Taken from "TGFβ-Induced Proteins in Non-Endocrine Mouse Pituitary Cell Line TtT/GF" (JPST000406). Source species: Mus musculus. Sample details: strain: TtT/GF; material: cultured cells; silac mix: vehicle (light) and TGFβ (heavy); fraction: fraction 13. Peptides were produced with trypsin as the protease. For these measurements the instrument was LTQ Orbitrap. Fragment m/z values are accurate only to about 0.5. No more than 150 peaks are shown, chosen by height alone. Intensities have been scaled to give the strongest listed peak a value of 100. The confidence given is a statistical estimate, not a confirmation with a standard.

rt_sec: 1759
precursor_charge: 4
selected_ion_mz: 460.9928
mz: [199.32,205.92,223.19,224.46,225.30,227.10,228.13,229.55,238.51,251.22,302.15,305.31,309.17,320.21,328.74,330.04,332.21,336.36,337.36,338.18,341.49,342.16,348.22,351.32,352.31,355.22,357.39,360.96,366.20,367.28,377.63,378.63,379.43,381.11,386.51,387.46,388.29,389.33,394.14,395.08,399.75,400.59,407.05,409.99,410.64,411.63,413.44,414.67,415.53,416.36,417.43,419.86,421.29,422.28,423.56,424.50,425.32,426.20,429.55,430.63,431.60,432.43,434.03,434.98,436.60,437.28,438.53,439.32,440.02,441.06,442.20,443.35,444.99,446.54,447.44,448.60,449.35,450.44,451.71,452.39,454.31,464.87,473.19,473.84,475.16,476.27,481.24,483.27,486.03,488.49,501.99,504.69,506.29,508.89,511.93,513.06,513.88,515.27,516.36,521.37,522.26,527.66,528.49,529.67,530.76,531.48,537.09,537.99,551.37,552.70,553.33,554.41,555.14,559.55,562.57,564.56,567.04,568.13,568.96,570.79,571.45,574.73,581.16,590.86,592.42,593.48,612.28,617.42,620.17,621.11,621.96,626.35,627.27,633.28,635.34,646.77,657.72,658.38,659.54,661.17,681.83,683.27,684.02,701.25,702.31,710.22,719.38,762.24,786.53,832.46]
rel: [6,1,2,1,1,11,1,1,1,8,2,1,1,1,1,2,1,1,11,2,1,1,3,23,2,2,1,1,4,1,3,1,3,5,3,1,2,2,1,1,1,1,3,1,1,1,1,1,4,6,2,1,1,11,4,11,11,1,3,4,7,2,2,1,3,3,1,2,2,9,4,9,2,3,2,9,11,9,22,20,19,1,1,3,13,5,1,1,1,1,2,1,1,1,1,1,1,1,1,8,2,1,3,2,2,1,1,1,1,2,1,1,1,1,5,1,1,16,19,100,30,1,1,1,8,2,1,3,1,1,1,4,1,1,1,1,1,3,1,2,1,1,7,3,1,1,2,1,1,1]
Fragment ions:
m/z 570.79: y9 2+
m/z 351.32: b6 2+
m/z 568.96: y14 3+
m/z 475.16: b4
m/z 422.28: y3
m/z 441.06: b11 3+
m/z 592.42: b10 2+
m/z 251.22: b2
m/z 521.37: y4
m/z 684.02: y11 2+
m/z 476.27: b4 iso1
m/z 658.38: y5
m/z 223.19: a2
m/z 659.54: y5 iso1
Match: HLSHPEPEQQHVIQR[Label:13C(6)] (0.99)
Chemical formula: C73[13C]6H123N27O24
Calculated mass: 1839.9436 Da
Mass error: -0.8 ppm
Explained intensity: 35%
Backbone bonds with an ion: 7 of 14
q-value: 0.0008
Protein's organism: Mus musculus
Measured neutral mass: 1839.942 Da
Order not shown by the fragments: S3-H4, P5-E6, P7-Q10, I13-R15